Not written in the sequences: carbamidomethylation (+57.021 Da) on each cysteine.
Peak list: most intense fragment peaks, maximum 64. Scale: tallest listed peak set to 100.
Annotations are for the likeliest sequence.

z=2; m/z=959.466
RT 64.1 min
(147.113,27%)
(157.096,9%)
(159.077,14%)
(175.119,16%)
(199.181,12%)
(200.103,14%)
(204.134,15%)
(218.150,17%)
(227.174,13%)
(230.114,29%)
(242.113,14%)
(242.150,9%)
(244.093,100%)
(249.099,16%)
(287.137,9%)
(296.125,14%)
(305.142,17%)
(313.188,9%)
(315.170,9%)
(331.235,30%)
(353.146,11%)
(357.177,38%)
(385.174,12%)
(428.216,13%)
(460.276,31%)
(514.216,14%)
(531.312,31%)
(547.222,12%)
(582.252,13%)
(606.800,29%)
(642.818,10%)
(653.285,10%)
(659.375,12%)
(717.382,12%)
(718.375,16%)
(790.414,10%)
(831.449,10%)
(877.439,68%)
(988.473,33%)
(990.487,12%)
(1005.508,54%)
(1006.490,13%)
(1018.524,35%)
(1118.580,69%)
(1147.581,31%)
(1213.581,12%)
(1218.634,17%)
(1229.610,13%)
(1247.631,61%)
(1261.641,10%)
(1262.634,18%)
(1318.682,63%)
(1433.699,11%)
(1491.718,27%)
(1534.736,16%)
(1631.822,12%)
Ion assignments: -
Candidate: unassigned

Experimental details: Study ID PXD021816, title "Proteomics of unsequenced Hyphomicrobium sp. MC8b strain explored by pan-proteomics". The sample was prepared from Hyphomicrobium sp. MC8b. The proteins had been digested by trypsin. What were the spectra measured on? Q Exactive HF.